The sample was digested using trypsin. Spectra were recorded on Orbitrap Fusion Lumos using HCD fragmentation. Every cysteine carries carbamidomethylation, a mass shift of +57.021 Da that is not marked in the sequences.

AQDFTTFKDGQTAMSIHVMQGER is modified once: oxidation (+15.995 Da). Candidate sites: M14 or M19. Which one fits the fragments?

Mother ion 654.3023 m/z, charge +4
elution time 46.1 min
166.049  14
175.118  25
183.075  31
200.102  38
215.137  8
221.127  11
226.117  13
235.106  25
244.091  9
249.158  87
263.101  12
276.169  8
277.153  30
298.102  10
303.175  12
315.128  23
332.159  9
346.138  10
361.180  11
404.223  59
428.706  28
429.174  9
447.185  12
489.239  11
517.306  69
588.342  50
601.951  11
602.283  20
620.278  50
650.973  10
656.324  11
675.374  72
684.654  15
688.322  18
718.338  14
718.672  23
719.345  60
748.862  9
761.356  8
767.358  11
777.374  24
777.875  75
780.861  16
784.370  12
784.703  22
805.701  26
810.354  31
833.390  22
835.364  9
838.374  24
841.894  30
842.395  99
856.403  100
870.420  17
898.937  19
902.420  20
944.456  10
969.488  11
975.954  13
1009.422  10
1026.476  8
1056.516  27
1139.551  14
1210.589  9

The answer is M14, corresponding to AQDFTTFKDGQTAM(+15.99)SIHVMQGER. The evidence from y_7^2 at 428.706, y_6 at 719.345 and y_7 at 856.403 fits M14 and not M19.

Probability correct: 99%
Identified fragments: y_1 = 175.118; b_2-17 = 183.075; b_2 = 200.102; b_3-17 = 298.102; b_3 = 315.128; y_3 = 361.180; y_7^2 = 428.706; y_4 = 489.239; y_16^3 = 601.951; y_10^2 = 602.283; y_5 = 620.278; y_17^3 = 650.973; y_12-64^2 = 656.324; y_18^3 = 684.654; y_12^2 = 688.322; y_19^3 = 718.338; y_19^3 M+1 = 718.672; y_6 = 719.345; y_14-64^2 = 748.862; y_20^3 = 767.358; y_14^2 = 780.861; y_21^3 = 805.701; y_15^2 = 838.374; y_7 = 856.403; y_16-64^2 = 870.420; y_16^2 = 902.420; y_8 = 969.488; y_17^2 = 975.954; y_18^2 = 1026.476; y_9 = 1056.516; y_10-64 = 1139.551; y_11-64 = 1210.589